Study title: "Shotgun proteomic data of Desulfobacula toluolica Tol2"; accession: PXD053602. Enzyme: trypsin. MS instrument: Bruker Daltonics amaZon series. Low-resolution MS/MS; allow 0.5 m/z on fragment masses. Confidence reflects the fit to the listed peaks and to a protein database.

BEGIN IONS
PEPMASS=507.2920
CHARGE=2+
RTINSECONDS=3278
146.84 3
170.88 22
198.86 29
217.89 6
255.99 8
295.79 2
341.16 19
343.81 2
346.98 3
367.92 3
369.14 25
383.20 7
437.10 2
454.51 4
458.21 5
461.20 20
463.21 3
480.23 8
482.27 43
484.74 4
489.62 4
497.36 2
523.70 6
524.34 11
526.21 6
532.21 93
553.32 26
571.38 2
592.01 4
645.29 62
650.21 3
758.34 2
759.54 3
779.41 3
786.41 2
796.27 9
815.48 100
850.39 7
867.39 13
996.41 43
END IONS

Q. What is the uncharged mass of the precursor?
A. Neutral mass: 1012.569 Da; formula: (m/z − 1.00728) × 2.

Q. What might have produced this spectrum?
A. VVGLLANEAK - 0.99

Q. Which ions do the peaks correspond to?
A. b3 = 255.99, a4 = 341.16, y3 = 346.98, b4 = 369.14, y4 = 461.20, b5 = 482.27, y5 = 532.21, b6 = 553.32, y6 = 645.29, b7-17 = 650.21, y7 = 758.34, b8-17 = 779.41, b8 = 796.27, y8 = 815.48, b9-17 = 850.39, b9 = 867.39

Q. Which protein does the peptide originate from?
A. Electron transfer flavoprotein subunit beta (bamO, K0N366), residues 249 to 258.